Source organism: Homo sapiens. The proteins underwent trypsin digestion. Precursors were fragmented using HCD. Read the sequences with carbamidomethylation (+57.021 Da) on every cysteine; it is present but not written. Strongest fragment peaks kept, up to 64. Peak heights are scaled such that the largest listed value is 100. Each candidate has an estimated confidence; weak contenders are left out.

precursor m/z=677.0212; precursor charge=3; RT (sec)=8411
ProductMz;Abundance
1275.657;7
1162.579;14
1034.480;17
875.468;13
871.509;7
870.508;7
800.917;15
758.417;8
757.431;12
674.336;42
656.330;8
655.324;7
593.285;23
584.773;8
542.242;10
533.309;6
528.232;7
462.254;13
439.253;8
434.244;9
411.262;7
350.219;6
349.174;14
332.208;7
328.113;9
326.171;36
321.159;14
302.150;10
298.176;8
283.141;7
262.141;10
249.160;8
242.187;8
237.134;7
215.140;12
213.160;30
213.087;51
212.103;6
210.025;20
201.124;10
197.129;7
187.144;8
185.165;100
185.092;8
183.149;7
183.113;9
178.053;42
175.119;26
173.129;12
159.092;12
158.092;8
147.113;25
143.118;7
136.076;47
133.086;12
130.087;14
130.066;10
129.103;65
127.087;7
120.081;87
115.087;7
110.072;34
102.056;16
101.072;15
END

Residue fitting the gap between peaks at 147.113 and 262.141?
The gap amounts to 115.028; the matching residue is aspartate (D) at residue mass 115.027.

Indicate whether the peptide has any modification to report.
Modifications to report: none.

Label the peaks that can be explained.
147.11 → y1
262.14 → y2
349.17 → y3
462.25 → y4
674.34 → y6
1034.48 → y9
1162.58 → y10
1275.66 → y11
800.92 → y14^2
213.16 → b2
129.10 → y1-H2O
130.09 → y1-NH3
656.33 → y6-H2O
875.47 → b16-H2O^2
185.17 → a2
326.17 → int(PDI)
328.11 → int(DPD)
439.25 → int(PDIL)
528.23 → int(PDLSD)

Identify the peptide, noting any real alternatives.
* VITDPDILKTCVPDLSDK, 99%

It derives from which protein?
Diacylglycerol kinase alpha (DGKA, P23743), residues 635 to 652.